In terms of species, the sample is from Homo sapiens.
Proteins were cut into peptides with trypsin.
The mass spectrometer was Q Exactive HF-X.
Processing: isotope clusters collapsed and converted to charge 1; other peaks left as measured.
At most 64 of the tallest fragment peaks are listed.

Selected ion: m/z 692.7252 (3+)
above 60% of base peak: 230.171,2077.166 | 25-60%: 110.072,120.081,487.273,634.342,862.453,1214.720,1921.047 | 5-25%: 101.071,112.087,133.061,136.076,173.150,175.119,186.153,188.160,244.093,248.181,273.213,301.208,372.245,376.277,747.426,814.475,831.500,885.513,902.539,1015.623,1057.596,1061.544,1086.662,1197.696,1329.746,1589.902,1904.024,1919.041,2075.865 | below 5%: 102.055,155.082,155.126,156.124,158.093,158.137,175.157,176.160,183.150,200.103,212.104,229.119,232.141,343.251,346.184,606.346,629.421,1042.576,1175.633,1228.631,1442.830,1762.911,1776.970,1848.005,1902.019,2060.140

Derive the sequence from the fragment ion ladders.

From precursor m/z 692.7252 and charge 3+, the neutral mass comes to 2075.154 Da.

The y ions, taken from the C-terminus, build up from water plus a proton (19.018):
y1 175.119: +156.101 = R
y2 232.141: +57.022 = G
y3 346.184: +114.043 = N
y5 831.500: +485.316 = possibly K(+229.16) + Q
y6 902.539: +71.039 = A
y7 1015.623: +113.084 = L/I
y8 1086.662: +71.039 = A
y9 1214.720: +128.058 = Q
y10 1329.746: +115.026 = D
y11 1442.830: +113.084 = L/I
y12 1589.902: +147.072 = F
From: last y ion; to: whole peptide (MH+); difference: 486.26 = possibly C(+57.02) + P, or E + Q, after taking off the terminal +229.16

Starting from a proton (1.007), the b series reads from the N-terminus:
b1 301.208: +300.201 = A with the terminal +229.16
b2 372.245: +71.037 = A
b3 487.273: +115.028 = D
b4 634.342: +147.069 = F
b5 747.426: +113.084 = L/I
b6 862.453: +115.027 = D
b8 1061.544: +199.091 = possibly A + Q

Partial sequence: (tmt)-AADFLDQALA[485.316]NGR. Any L could be I.

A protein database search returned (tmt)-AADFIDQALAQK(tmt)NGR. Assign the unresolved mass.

485.316: QK(tmt), 485.316 by calculation
Peptide mass: 2075.153 Da (calculated).

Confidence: firm
What each peak is:
| m/z | ion |
|---|---|
| 175.119 | y1+ |
| 232.141 | y2+ |
| 346.184 | y3+ |
| 831.500 | y5+ |
| 902.539 | y6+ |
| 1015.623 | y7+ |
| 1086.662 | y8+ |
| 1214.720 | y9+ |
| 1329.746 | y10+ |
| 1442.830 | y11+ |
| 1589.902 | y12+ |
| 301.208 | b1+ |
| 372.245 | b2+ |
| 487.273 | b3+ |
| 634.342 | b4+ |
| 747.426 | b5+ |
| 862.453 | b6+ |
| 1061.544 | b8+ |
| 158.093 | y1-NH3+ |
| 814.475 | y5-NH3+ |
| 885.513 | y6-NH3+ |
| 1197.696 | y9-NH3+ |
| 273.213 | a1+ |
| 606.346 | a4+ |
| 200.103 | QA internal |
| 229.119 | ID internal |
| 244.093 | DQ internal |
| 101.071 | Imm-Q |
| 112.087 | Imm-R-NH3 |
| 120.081 | Imm-F |
| 230.171 | intact tag |